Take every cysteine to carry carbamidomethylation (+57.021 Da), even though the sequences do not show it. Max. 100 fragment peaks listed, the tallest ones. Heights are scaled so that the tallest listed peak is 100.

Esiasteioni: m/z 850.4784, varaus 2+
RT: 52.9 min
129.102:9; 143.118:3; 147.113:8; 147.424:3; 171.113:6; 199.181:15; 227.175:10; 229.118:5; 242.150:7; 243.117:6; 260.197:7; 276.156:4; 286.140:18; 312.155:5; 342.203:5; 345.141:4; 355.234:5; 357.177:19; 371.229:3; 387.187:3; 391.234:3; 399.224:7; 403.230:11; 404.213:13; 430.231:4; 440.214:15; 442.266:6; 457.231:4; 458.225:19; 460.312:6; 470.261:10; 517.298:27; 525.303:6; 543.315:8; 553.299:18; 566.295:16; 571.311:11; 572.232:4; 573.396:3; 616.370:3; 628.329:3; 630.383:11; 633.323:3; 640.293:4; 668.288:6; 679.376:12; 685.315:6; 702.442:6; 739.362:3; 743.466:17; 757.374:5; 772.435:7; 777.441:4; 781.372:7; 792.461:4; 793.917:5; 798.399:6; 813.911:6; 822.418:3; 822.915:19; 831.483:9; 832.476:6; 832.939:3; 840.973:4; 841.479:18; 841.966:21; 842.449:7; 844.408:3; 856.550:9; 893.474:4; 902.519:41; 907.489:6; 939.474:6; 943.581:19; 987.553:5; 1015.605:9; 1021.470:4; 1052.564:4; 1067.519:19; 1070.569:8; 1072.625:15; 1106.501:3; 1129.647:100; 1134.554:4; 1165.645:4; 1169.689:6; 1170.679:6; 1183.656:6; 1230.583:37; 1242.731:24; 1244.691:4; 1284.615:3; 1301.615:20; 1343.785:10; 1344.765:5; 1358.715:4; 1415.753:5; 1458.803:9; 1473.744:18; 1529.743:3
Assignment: AGIDTIGESILILQEK [99%]
Mods: none
Elemental formula: C75H130N18O26
Bonds covered: 13 of 15
Precursor neutral mass: 1698.942 Da
Ions assigned: 147.11 [y1], 276.16 [y2], 404.21 [y3], 517.30 [y4], 630.38 [y5], 743.47 [y6], 856.55 [y7], 943.58 [y8], 1072.63 [y9], 1129.65 [y10], 1242.73 [y11], 1343.79 [y12], 1458.80 [y13], 242.15 [b3], 357.18 [b4], 458.23 [b5], 571.31 [b6], 628.33 [b7], 757.37 [b8], 844.41 [b9], 1070.57 [b11], 1183.66 [b12], 129.10 [y1-H2O], 387.19 [y3-NH3], 777.44 [y14-H2O++], 440.21 [b5-H2O], 553.30 [b6-H2O], 739.36 [b8-H2O], 939.47 [b10-H2O], 1052.56 [b11-H2O], 1165.65 [b12-H2O], 430.23 [a5], 543.32 [a6], 841.48 [p-H2O++], 841.97 [p-NH3++], 143.12 [internal GI-CO], 171.11 [internal GI], 199.18 [internal IL-CO], 227.18 [internal IL], 229.12 [internal ID], 286.14 [internal GID], 355.23 [internal ILQ]

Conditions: The sample: run type: standard. Ion dissociation was performed by HCD. Source: synthetic peptides.